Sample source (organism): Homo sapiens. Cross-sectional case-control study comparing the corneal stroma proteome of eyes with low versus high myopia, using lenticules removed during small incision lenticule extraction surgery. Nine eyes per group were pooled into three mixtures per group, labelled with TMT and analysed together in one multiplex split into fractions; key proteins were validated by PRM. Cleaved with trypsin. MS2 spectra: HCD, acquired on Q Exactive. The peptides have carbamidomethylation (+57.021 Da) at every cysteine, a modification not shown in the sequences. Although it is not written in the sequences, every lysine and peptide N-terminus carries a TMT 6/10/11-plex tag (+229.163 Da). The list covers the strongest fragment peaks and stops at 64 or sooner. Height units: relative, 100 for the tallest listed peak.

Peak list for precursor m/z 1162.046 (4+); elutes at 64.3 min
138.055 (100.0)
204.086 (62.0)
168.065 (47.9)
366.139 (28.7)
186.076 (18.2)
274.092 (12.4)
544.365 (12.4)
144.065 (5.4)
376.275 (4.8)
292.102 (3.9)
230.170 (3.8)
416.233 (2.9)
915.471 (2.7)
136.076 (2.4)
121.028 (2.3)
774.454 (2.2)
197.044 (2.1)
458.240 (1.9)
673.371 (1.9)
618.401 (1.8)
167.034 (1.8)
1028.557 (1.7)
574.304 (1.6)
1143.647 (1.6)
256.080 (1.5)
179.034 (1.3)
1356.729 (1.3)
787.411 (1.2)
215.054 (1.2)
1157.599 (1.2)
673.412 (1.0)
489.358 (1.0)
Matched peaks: no ion series assigned
Hits: no peptide assigned
Neutral mass: 4644.155 Da